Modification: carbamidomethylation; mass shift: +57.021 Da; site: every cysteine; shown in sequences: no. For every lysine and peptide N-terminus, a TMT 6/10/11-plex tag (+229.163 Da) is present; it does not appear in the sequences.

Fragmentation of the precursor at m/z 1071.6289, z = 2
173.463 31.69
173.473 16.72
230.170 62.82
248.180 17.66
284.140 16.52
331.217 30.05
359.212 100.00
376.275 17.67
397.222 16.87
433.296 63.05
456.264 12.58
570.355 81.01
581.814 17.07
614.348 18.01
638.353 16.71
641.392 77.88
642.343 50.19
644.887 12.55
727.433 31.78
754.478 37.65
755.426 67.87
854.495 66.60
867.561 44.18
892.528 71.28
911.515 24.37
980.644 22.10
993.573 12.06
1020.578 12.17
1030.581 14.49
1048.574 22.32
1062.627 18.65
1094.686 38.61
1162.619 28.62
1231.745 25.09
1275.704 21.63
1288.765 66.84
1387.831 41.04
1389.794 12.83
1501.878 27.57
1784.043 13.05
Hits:
  EPWIVGHNILIAHGK (very high)
Modified residues: only the fixed ones | Precursor error: -3.9 ppm | Matched intensity: 92% | Backbone bonds with an ion: 14 of 14 | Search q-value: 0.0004 | Taxon: Chaetomium thermophilum | Neutral mass: 2141.243 Da | Order not fixed by the main ion series: none
Identified fragments: 376.28 [y(1)], 433.30 [y(2)], 570.36 [y(3)], 641.39 [y(4)], 754.48 [y(5)], 867.56 [y(6)], 980.64 [y(7)], 1094.69 [y(8)], 1231.75 [y(9)], 1288.77 [y(10)], 644.89 [y(10)^2+], 1387.83 [y(11)], 1784.04 [y(14)], 892.53 [y(14)^2+], 359.21 [b(1)], 456.26 [b(2)], 642.34 [b(3)], 755.43 [b(4)], 854.50 [b(5)], 911.52 [b(6)], 1048.57 [b(7)], 1162.62 [b(8)], 581.81 [b(8)^2+], 1275.70 [b(9)], 638.35 [b(9)^2+], 1501.88 [b(11)], 331.22 [a(1)], 614.35 [a(3)], 727.43 [a(4)], 1020.58 [a(7)], 1062.63 [prec-18^2+], 284.14 [int(PW)], 397.22 [int(PWI)], 230.17 [whole tag]

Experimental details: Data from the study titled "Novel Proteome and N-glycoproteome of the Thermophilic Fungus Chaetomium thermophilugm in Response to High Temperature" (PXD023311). The origin of the sample is Thermochaetoides thermophila. Sample conditions: strain: CGMCC 3.17990; material: mycelium; medium: CCM medium; time: 3 days growth; temperature: 30, 50 and 55 °C mixed in one TMT set; fraction: 2. Peptides were generated by digestion with trypsin. Measured on Q Exactive Plus (HCD).